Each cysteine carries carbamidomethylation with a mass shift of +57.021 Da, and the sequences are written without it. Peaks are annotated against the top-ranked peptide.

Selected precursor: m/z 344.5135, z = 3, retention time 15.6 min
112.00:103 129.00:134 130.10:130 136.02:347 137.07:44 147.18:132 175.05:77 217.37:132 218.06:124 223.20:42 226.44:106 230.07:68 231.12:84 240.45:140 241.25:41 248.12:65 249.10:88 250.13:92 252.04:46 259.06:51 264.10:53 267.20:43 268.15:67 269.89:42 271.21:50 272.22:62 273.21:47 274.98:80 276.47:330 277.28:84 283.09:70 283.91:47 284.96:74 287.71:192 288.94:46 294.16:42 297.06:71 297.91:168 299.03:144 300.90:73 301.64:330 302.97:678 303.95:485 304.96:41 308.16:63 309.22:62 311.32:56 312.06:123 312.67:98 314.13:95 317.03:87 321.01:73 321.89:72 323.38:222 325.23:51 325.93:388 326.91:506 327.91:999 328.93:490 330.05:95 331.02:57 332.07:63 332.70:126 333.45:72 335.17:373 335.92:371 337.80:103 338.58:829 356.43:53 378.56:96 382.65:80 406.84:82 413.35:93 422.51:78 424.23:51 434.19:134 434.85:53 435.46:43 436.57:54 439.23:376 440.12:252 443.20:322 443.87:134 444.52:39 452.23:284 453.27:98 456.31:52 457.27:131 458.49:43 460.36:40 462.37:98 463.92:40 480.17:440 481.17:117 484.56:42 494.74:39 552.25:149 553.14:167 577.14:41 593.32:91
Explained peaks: 136.02 immonium Y, 147.18 y(1), 276.47 y(4)^2 or y(2), 301.64 y(7)^3, 338.58 precursor-H2O^3, 439.23 y(3), 443.20 b(7)^2, 480.17 b(4), 481.17 b(4)+i, 552.25 y(4), 593.32 b(5)
Best match: ERGHIYEK, 0.95
Mods: none | Elemental formula: C45H70N14O14 | Error: -0.9 ppm | Cleavages seen: 4 of 7 | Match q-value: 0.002 | Species: Thermaerobacillus caldiproteolyticus | Order taken from the database: R2-H4, Y6-E7

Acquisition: Species sampled: Thermaerobacillus caldiproteolyticus. Recorded for this sample: strain: 1A02591; material: culture supernatant (secretome); medium: casein medium (0.3% casein, 0.2% yeast extract, artificial seawater, pH 7.5); time: 12 h growth at 55°C; extract: TCA/acetone precipitated proteins, trypsin digest; genome: JAEILW000000000. Digestion protease: trypsin. Fragmentation: CID; instrument: LTQ Orbitrap Elite. The fragment scans are low resolution (about ±0.5 m/z).